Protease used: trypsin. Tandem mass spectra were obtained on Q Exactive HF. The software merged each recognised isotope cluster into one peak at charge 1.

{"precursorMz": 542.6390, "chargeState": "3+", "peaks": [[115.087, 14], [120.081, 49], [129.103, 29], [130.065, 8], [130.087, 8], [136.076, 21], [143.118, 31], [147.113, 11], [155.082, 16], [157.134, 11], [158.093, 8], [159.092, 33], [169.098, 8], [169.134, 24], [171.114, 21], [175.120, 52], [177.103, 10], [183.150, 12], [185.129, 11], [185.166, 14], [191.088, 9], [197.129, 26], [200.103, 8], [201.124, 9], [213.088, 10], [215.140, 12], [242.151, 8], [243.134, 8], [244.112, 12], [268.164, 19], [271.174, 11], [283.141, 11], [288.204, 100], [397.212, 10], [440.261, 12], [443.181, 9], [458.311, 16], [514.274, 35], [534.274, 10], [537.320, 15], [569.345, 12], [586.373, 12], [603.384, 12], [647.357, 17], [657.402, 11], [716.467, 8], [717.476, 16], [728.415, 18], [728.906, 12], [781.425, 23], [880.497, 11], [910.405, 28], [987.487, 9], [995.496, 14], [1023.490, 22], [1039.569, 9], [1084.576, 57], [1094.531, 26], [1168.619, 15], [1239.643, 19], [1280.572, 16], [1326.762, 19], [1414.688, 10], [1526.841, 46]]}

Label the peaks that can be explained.
a2 143.118; y1-NH3 158.093; b2 171.114; y1 175.120; y2-NH3 271.174; y2 288.204; y4 534.274; b5 569.345; y5 647.357; b7 781.425; b8 880.497; y9-H2O 1039.569; y11 1326.762; y13 1526.841

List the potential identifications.
VAELRPDVVLMDIR
Chance of being right: 0.99